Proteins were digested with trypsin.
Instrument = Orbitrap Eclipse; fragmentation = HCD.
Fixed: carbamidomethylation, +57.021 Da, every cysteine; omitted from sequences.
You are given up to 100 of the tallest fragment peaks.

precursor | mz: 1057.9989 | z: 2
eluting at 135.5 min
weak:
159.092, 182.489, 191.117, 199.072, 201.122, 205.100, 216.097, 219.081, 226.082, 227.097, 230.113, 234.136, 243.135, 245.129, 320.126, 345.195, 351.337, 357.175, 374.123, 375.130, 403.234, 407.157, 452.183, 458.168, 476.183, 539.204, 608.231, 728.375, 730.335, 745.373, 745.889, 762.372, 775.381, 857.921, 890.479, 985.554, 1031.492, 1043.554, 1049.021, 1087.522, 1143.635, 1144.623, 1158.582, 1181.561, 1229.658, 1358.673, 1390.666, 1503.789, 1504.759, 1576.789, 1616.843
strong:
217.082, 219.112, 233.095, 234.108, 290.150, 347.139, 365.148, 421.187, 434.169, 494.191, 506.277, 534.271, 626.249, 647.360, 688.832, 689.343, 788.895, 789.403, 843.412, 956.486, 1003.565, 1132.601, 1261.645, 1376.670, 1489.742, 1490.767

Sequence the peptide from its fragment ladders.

With a charge of 2+, the precursor at m/z 1057.9989 amounts to 2113.983 Da as a neutral molecule.

Here is the y series, read from the C-terminus and starting from water plus a proton (19.018):
y2 234.108: +215.090 = tentatively N + T, or Q + S, order unknown
y3 365.148: +131.040 = M
y4 452.183: +87.035 = S
y5 539.204: +87.021 = S
y6 626.249: +87.045 = S
Taking the last y ion from MH+ leaves 1488.74 = residues left unassigned

b series | from N-terminus | start H+ (1.007):
b2 219.112: +218.105 = tentatively A + F, order unknown
b3 290.150: +71.038 = A
b4 421.187: +131.037 = M
b5 534.271: +113.084 = L/I
b6 647.360: +113.089 = L/I
b7 762.372: +115.012 = D
b8 890.479: +128.107 = K
b9 1003.565: +113.086 = L/I
b10 1132.601: +129.036 = E
b11 1261.645: +129.044 = E
b12 1376.670: +115.025 = D
b13 1489.742: +113.072 = L/I
b14 1576.789: +87.047 = S

That gives <gap 218.105>AMLLDKLEEDLSSSM<gap 215.090>; these steps do not settle the rest. Any L could be I.

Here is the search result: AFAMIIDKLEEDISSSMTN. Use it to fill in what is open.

AF weighs 218.106, for the gap of 218.105.
TN weighs 215.091, for the gap of 215.090.
Total: 2113.991 Da calculated, 2113.983 Da from the precursor.

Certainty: firm, 99%
Peaks accounted for:
234.108 y2
290.150 b3
1376.670 b12
534.271 b5
1132.601 b10
688.832 b12^2+
421.187 b4
1003.565 b9
219.112 b2
789.403 b14^2+ isotope
217.082 y2-17
233.095 MT internal
647.360 b6
1489.742 b13
347.139 y3-18
1261.645 b11
626.249 y6
365.148 y3
434.169 y4-18
788.895 b14^2+
506.277 a5
608.231 y6-18
320.126 SMT internal
1358.673 b12-18
745.373 b13^2+
191.117 a2
452.183 y4
1576.789 b14
407.157 SSMT internal
205.100 MT-28 internal
539.204 y5
890.479 b8
762.372 b7
245.129 MI internal
216.097 y2-18
201.122 IS internal
985.554 b9-18
243.135 LE internal
219.081 SM internal